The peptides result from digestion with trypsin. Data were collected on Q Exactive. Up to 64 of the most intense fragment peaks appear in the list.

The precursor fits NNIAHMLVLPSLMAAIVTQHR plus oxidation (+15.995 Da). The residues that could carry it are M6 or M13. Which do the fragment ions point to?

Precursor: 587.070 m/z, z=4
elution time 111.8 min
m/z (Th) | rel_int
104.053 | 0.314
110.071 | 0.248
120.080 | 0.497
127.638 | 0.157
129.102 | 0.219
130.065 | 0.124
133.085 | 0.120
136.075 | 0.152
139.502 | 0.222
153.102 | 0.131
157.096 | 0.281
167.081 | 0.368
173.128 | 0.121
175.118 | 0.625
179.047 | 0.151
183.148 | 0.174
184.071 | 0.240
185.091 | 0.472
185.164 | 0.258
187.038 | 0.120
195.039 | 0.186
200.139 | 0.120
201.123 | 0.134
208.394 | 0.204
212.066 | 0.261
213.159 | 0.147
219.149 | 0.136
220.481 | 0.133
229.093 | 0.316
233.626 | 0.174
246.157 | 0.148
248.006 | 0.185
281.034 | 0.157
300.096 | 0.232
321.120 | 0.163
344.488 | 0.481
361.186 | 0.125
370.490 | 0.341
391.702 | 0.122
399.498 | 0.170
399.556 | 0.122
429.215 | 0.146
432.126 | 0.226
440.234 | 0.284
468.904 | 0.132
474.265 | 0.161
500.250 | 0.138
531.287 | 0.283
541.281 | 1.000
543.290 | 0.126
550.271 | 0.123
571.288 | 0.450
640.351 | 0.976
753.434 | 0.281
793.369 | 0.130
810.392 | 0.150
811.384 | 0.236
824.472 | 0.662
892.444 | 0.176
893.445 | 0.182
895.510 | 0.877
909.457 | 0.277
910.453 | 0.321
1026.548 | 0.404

b7 at 810.392, b8 at 909.457 and y9 at 1026.548 can be explained by M6 but not by M13. M6 bears the modification, and the peptide is NNIAHM(+15.99)LVLPSLMAAIVTQHR.

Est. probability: 99%
Peak identities: 104.053 -> imm. M | 110.071 -> imm. H | 157.096 -> internal-PS-CO | 167.081 -> internal-PS-H2O | 173.128 -> internal-SL-CO | 175.118 -> y1 | 185.091 -> internal-PS | 185.164 -> internal-LV-CO | 201.123 -> internal-SL | 212.066 -> b2-NH3 | 213.159 -> internal-LV | 229.093 -> b2 | 429.215 -> internal-PSLM | 440.234 -> y3 | 500.250 -> internal-PSLMA | 541.281 -> y4 | 550.271 -> b5 | 571.288 -> internal-PSLMAA | 640.351 -> y5 | 753.434 -> y6 | 793.369 -> b7-NH3 | 810.392 -> b7 | 824.472 -> y7 | 895.510 -> y8 | 909.457 -> b8 | 910.453 -> b8 isotope | 1026.548 -> y9